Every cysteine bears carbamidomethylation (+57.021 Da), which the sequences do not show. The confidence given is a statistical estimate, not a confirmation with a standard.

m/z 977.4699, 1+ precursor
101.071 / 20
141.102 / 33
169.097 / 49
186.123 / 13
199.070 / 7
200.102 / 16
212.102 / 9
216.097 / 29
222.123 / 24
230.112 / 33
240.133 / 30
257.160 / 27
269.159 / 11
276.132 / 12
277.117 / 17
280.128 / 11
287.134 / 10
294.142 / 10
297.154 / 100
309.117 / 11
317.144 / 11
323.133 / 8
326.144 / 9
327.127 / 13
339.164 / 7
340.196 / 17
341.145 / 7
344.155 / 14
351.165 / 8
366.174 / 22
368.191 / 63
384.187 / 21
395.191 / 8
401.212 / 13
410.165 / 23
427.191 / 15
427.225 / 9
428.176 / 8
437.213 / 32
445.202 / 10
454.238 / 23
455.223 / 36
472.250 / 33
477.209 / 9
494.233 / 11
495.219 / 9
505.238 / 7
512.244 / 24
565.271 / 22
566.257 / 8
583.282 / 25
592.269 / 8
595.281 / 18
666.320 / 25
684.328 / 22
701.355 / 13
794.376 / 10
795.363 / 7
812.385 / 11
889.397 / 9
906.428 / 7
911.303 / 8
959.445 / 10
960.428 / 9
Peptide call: APAQSQTQF (confidence 99%)
PTMs: none; Formula: C42H64N12O15; Theoretical neutral mass: 976.4614 Da; Precursor mass error: +1.2 ppm; Cleavages seen: 8 of 8; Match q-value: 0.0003; Neutral mass: 976.463 Da
Annotated peaks: y2 = 294.142; y3 = 395.191; y8 = 906.428; b2 = 169.097; b3 = 240.133; b4 = 368.191; b5 = 455.223; b6 = 583.282; b7 = 684.328; b8 = 812.385; y2-H2O = 276.132; y4-H2O = 505.238; y5-H2O = 592.269; y8-NH3 = 889.397; b4-NH3 = 351.165; b5-H2O = 437.213; b6-H2O = 565.271; b6-NH3 = 566.257; b7-H2O = 666.320; b8-H2O = 794.376; b8-NH3 = 795.363; a2 = 141.102; a4 = 340.196; a5 = 427.225; precursor-H2O = 959.445; int(AQS) = 287.134; int(PAQ) = 297.154; int(SQT) = 317.144; int(QSQ-H2O) = 326.144; int(QSQ) = 344.155; int(PAQS) = 384.187; int(QSQT) = 445.202; int(PAQSQ) = 512.244; Q immonium = 101.071

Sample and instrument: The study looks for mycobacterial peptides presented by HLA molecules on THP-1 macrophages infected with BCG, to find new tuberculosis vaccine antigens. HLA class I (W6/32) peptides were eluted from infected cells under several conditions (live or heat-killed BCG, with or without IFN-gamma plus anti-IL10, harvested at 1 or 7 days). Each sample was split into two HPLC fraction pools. No enzymatic digestion preceded the measurement of these peptides. Analysis was carried out on Orbitrap Fusion Lumos.